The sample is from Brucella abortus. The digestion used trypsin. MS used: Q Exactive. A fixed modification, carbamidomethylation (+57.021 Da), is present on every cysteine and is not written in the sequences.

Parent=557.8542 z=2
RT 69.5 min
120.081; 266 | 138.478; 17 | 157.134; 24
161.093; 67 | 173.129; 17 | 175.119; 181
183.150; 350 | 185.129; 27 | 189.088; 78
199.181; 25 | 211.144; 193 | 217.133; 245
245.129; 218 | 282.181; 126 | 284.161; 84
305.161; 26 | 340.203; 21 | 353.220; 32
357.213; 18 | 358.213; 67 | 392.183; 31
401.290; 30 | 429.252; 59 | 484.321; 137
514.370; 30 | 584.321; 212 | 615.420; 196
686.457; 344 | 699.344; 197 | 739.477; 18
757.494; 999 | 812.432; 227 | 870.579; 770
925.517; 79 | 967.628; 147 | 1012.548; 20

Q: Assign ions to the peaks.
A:
- y1, 175.12
- y3, 401.29
- y4, 514.37
- y5, 615.42
- y6, 686.46
- y7, 757.49
- y8, 870.58
- y9, 967.63
- y9^2, 484.32
- b2, 245.13
- b3, 358.21
- b4, 429.25
- y7-H2O, 739.48
- b3-H2O, 340.20
- a2, 217.13
- int LA-CO, 157.13
- int PL-CO, 183.15
- int LA, 185.13
- int PL, 211.14
- int PLA, 282.18
- int PLAA, 353.22
- int LAAT, 357.21
- imm. F, 120.08

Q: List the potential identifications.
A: FPLAATILLR, probability 99%

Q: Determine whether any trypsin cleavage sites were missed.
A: Zero missed sites.